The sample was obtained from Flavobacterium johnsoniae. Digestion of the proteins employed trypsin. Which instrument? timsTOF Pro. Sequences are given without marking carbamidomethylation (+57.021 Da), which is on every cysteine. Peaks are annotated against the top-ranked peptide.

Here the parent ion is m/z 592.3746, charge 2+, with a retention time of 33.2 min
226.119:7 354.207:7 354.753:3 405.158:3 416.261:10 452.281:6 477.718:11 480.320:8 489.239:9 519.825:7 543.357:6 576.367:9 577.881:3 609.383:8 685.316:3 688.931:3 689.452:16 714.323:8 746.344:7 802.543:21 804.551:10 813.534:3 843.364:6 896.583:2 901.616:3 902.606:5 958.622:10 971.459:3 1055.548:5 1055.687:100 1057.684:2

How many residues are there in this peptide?
The peptide is 12 residues long.

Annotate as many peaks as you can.
576.367 y(5), 689.452 y(6), 802.543 y(7), 901.616 y(8), 958.622 y(9), 1055.687 y(10), 226.119 b(3), 519.825 y(10)-NH3²⁺, 480.320 int. PGVII

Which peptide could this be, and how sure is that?
GAPGVIIVTTKK (0.99)

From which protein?
Iron complex outermembrane recepter protein (SAMN05444388_101738, A0A1M5H7Y5), residues 325 to 336.

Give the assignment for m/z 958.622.
The ion y(9) accounts for m/z 958.622: the last 9 residues (GVIIVTTKK), charge 1+.

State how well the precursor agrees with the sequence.
Computed m/z 592.3741, giving +0.9 ppm error.